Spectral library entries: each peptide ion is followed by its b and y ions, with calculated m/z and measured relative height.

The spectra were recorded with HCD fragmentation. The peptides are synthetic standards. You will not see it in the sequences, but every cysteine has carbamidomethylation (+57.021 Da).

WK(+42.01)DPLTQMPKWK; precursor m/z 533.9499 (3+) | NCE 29
1128.623, 70 = y9
1031.571, 30 = y8
918.487, 460 = y7
911.462, 160 = b7
817.439, 330 = y6
783.404, 80 = b6
707.382, 410 = y11 2+
689.380, 410 = y5
682.356, 320 = b5
622.329, 560 = y10 2+
569.272, 240 = b4
564.815, 820 = y9 2+
558.340, 1000 = y4
472.219, 340 = b3
461.287, 80 = y3
459.747, 220 = y7 2+
409.223, 40 = y6 2+
392.205, 100 = b6 2+
357.192, 330 = b2
345.194, 90 = y5 2+
341.682, 40 = b5 2+
333.192, 220 = y2
279.674, 140 = y4 2+
147.113, 140 = y1

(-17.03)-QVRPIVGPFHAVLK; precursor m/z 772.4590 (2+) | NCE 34
1284.721, 30 = b12
1185.653, 60 = b11
1177.709, 30 = y11
1114.616, 80 = b10
977.557, 470 = b9
967.572, 20 = y9
868.504, 30 = y8
830.488, 10 = b8
733.436, 110 = b7
699.406, 80 = b13 2+
676.414, 70 = b6
642.864, 370 = b12 2+
593.330, 970 = b11 2+
577.346, 30 = b5
567.361, 30 = y5
557.811, 1000 = b10 2+
430.302, 80 = y4
415.748, 20 = b8 2+
367.209, 80 = b3
359.265, 80 = y3
260.197, 110 = y2
147.113, 80 = y1

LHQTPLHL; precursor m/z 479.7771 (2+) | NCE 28
845.463, 50 = y7
708.404, 390 = y6
690.393, 470 = b6
580.345, 210 = y5
577.309, 190 = b5
479.298, 290 = y4
423.235, 860 = y7 2+
414.230, 330 = b7 2+
382.245, 30 = y3
379.209, 210 = b3
269.161, 470 = y2
251.150, 1000 = b2
132.102, 200 = y1